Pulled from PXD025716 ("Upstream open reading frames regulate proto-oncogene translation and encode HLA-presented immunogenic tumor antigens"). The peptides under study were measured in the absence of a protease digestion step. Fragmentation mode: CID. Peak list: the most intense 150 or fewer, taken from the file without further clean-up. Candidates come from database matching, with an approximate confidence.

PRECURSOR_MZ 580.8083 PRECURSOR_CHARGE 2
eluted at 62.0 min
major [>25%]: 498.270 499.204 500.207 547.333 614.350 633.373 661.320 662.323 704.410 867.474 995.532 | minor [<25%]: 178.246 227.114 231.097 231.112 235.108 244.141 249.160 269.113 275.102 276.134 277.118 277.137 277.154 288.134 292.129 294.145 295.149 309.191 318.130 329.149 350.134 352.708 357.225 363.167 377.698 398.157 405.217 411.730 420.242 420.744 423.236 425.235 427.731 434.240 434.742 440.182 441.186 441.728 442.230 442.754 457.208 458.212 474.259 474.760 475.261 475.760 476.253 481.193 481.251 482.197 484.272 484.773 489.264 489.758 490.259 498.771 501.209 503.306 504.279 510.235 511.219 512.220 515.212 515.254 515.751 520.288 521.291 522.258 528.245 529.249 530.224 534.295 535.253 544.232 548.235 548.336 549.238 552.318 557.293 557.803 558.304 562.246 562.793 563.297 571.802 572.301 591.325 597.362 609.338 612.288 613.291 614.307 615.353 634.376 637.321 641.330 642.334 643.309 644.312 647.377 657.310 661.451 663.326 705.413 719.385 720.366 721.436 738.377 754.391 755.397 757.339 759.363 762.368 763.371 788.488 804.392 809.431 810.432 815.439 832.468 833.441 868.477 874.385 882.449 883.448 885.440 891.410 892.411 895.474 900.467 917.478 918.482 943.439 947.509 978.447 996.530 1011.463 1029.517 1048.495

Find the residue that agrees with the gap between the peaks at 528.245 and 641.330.
The difference is 113.085, which corresponds to leucine or isoleucine (L/I), residue mass 113.084.

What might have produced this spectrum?
SRLYIAYQF
Estimated confidence: firm

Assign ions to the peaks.
294.145 (y2); 457.208 (y3); 528.245 (y4); 641.330 (y5); 804.392 (y6); 917.478 (y7); 244.141 (b2); 357.225 (b3); 520.288 (b4); 633.373 (b5); 704.410 (b6); 352.708 (b6^2); 867.474 (b7); 434.240 (b7^2); 995.532 (b8); 498.270 (b8^2); 276.134 (y2-H2O); 277.118 (y2-NH3); 440.182 (y3-NH3); 510.235 (y4-H2O); 511.219 (y4-NH3); 227.114 (b2-NH3); 425.235 (b7-H2O^2); 489.264 (b8-H2O^2); 489.758 (b8-NH3^2); 571.802 (p-H2O^2); 572.301 (p-NH3^2); 363.167 (int. AYQ); 476.253 (int. IAYQ); 277.137 (y2-H2O isotope); 295.149 (y2 isotope); 434.742 (b7^2 isotope); 441.186 (y3-NH3 isotope); 458.212 (y3 isotope); 490.259 (b8-NH3^2 isotope); 498.771 (b8^2 isotope); 512.220 (y4-NH3 isotope); 521.291 (b4 isotope); 529.249 (y4 isotope); 634.376 (b5 isotope); 642.334 (y5 isotope); 705.413 (b6 isotope); 868.477 (b7 isotope); 918.482 (y7 isotope); 996.530 (b8 isotope)
Apparently also in the isolation window: LYKELGEYF (2+, m/z 581.30): 277.154 (b2); 329.149 (y2); 515.212 (y4); 534.295 (b4); 647.377 (b5); 757.339 (y6); 833.441 (b7); 885.440 (y7); 1048.495 (y8)